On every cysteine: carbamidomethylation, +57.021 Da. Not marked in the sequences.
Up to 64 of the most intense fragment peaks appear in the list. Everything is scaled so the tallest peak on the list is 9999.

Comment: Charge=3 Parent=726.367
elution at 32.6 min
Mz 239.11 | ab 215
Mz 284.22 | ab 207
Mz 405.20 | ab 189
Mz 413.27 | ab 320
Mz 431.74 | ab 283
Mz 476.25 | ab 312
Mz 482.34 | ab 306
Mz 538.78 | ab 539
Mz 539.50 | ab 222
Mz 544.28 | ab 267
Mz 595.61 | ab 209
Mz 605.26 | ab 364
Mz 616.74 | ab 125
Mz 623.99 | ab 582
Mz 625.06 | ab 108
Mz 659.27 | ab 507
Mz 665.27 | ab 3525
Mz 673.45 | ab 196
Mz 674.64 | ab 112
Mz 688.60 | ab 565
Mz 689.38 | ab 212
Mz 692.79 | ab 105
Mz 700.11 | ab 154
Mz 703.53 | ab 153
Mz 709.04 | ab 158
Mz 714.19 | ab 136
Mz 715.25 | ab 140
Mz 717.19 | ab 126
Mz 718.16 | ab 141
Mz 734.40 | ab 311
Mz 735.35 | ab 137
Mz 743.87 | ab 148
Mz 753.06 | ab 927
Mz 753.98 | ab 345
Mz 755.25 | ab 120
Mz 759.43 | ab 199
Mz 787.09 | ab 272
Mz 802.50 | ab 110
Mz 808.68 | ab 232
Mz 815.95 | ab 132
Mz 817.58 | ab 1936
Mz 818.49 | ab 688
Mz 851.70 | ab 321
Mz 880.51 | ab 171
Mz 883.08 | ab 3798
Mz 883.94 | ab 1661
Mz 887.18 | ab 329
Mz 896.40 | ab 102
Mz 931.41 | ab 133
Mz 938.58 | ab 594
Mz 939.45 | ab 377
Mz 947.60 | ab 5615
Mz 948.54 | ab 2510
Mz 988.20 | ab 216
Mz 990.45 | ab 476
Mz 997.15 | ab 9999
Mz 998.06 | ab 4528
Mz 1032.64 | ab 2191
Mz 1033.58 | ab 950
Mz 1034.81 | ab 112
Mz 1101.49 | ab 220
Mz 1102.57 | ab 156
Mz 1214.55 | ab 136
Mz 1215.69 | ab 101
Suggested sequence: IAVEMEEEGLITKEEAVMR, probability 0.99
Modifications: none; Bonds covered: 16 of 18; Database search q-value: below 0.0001; Precursor neutral mass: 2176.079 Da; Residues whose order the peaks leave open: V17-R19
Assignments: b3 (284.22); b4 (413.27); y7++ (431.74); y4 (476.25); y8++ (482.34); y9++ (538.78); b5 (544.28); y10++ (595.61); y5 (605.26); y11++ (623.99); y17+++ (665.27); y12++ (688.60); y6 (734.40); y6 isotope (735.35); y13++ (753.06); b14++ (787.09); y14++ (817.58); b15++ (851.70); y15++ (883.08); b16++ (887.18); y16-H2O++ (938.58); y16++ (947.60); y17++ (997.15); y18++ (1032.64); b10 (1101.49); b10 isotope (1102.57)

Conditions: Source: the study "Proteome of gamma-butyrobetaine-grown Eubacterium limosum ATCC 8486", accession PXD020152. The origin of the sample is Eubacterium limosum. Sample conditions: strain: ATCC 8486; genome: CP019962.1; material: cells; treatment: gamma-butyrobetaine as growth substrate; dose: 50 mM; medium: defined anaerobic low salt medium. The proteins were cleaved with trypsin. Recorded on Orbitrap Fusion. Fragment masses are of low resolution, good to about 0.5 m/z.